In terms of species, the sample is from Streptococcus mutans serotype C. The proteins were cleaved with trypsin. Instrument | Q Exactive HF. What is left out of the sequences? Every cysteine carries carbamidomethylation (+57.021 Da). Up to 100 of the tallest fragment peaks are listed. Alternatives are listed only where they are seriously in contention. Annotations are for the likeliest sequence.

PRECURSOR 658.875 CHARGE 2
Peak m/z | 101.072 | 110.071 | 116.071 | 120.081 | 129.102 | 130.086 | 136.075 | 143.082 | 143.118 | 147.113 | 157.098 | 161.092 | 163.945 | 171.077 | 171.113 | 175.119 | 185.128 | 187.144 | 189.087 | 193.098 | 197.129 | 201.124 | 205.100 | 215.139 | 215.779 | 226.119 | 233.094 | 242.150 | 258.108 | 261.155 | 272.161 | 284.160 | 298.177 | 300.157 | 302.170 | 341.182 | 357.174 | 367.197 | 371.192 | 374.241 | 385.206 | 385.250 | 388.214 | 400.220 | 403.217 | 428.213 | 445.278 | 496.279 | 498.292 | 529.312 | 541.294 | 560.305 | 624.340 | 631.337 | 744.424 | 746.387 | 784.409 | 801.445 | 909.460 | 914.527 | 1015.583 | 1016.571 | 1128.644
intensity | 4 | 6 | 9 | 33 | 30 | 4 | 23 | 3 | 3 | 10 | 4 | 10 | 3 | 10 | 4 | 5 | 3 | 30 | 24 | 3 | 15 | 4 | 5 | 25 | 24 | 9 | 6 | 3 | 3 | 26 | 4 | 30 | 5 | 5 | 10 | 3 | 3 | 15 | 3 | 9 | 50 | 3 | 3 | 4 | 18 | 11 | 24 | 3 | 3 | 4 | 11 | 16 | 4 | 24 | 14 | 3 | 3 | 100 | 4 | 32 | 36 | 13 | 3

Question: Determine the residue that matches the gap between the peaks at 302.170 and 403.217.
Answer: It works out to 101.047, which fits threonine (T) (residue mass 101.048).

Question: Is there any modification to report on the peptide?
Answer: No.

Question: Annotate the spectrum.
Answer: y8 (801.45), b4-H2O (385.21), y10 (1015.58), y9 (914.53), internal TI-CO (187.14), b3-H2O (284.16), y1-H2O (129.10), y2 (261.16), internal TI (215.14), y6 (631.34), b2 (189.09), y4 (445.28), b4 (403.22), y5 (560.31), internal TI-H2O (197.13), y7 (744.42), b2-H2O (171.08), a2 (161.09), b3 (302.17), y1 (147.11), y3 (374.24), internal LAD (300.16), internal IG (171.11), y1-NH3 (130.09), internal TIG (272.16), y11 (1128.64), b5-H2O (498.29), internal ADA (258.11), internal LADA (371.19), internal GLAD (357.17), y8-NH3 (784.41), internal LA (185.13), internal GLA (242.15), internal IG-CO (143.12)

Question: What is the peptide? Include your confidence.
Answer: STITIGLADALNK, 0.99

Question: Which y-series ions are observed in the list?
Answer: y1, y2, y3, y4, y5, y6, y7, y8, y9, y10 and y11.

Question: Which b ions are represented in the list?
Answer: b2, b3 and b4.

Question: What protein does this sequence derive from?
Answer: Formate--tetrahydrofolate ligase (fhs, Q59925), residues 72 to 84.

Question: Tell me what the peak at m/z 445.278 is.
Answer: m/z 445.278 is identified as y4, representing the last 4 residues (ALNK), charge 1+.